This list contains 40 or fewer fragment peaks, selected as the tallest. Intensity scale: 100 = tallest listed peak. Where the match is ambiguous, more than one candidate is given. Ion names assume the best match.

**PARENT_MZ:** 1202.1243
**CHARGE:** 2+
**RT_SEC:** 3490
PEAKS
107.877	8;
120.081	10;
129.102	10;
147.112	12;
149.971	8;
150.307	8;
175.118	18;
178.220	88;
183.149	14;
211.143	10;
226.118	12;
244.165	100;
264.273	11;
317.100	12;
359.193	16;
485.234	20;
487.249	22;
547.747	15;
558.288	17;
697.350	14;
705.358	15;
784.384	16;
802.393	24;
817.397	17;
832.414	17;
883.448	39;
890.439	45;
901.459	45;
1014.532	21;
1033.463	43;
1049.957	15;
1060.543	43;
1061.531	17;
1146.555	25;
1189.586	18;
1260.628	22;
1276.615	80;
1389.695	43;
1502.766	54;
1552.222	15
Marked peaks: 244.165 y2, 1276.615 y12, 1502.766 y14, 890.439 y8, 901.459 b10, 1060.543 y10, 1389.695 y13, 883.448 b10-H2O, 802.393 b9, 487.249 y4, 1014.532 b11, 485.234 b6-H2O, 1189.586 y11, 558.288 y5, 1061.531 y10 isotope, 784.384 b9-H2O, 359.193 y3, 705.358 y6, 147.112 y1, 120.081 Imm-F, 129.102 y1-H2O
Sequence: GSASSLVEAVLISEGLGQFAQDPK
How sure: almost certain
Chemical formula: C105H171N27O37; Theoretical neutral mass: 2402.2329 Da; Specificity: one end was not made by the enzyme

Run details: Recorded for this sample: run type: standard; material: synthetic tryptic peptide pool. Acquired on Orbitrap Fusion ETD with HCD. Sample: chemically synthesised peptides.